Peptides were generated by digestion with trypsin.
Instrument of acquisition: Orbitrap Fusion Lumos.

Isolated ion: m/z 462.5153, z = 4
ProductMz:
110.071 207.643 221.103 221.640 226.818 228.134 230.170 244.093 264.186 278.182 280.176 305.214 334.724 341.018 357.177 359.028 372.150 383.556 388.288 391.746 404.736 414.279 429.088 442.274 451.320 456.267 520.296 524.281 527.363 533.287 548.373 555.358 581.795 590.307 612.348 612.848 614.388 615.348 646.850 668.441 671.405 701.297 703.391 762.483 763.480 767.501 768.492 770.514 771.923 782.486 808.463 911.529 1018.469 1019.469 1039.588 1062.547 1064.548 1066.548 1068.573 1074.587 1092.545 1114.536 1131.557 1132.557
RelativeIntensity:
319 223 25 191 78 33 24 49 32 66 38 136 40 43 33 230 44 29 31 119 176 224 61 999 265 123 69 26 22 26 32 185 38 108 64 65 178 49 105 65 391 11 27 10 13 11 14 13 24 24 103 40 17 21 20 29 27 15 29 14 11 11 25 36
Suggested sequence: (tmtpro)-HILNEQHGYK(tmtpro)
Assignment confidence: 99%
Cleavages seen: 9 of 9
Order not shown by the fragments: none
Ion assignments: b1 at 442.274, y3 at 671.405, immonium H at 110.071, y1 at 451.320, a1 at 414.279, b1²⁺ at 221.640, b2 at 555.358, y2 at 614.388, y4²⁺ at 404.736, intact tag at 305.214, b5²⁺ at 456.267, b4²⁺ at 391.746, y7²⁺ at 590.307, y8²⁺ at 646.850, y4 at 808.463, b6²⁺ at 520.296, b2²⁺ at 278.182, b3 at 668.441, int NE at 244.093, int NEQ at 372.150, b3²⁺ at 334.724, b5 at 911.529, y7-NH3²⁺ at 581.795, int LNE at 357.177, int LN at 228.134, y9²⁺ at 703.391, y6-H2O²⁺ at 524.281, y6²⁺ at 533.287, b4 at 782.486, a2 at 527.363, b6 at 1039.588